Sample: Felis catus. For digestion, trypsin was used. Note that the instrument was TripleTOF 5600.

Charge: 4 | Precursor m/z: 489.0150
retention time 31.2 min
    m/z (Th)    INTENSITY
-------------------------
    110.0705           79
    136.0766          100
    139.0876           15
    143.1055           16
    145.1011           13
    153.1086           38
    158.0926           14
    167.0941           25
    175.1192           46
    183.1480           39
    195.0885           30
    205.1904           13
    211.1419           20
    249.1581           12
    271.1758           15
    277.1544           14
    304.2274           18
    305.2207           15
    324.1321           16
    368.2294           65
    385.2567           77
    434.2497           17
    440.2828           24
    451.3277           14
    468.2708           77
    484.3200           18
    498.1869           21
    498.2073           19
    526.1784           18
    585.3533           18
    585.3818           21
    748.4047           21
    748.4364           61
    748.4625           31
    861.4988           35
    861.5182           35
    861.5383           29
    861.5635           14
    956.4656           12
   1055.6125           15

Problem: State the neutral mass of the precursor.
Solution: First m/z − 1.00728, then × 4: 1952.031 Da.

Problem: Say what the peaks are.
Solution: Imm-H (110.0705) | Imm-Y (136.0766) | y1-NH3 (158.0926) | internal GH-CO (167.0941) | y1 (175.1192) | internal GH (195.0885) | internal LY-CO (249.1581) | y2-NH3 (271.1758) | internal LY (277.1544) | internal EGH (324.1321) | y3-NH3 (368.2294) | y3 (385.2567) | a1 (440.2828) | b1 (468.2708) | y4 (484.3200) | y5 (585.3818) | y6 (748.4364) | y7 (861.5182) | y9 (1055.6125)

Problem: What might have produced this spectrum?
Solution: [+304.2054]-YVDSEGHLYTVPIR
Confidence in the match: 0.99

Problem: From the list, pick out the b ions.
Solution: b1.

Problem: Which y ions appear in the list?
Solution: y1, y3, y4, y5, y6, y7 and y9.

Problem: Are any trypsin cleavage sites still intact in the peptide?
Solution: The peptide contains none.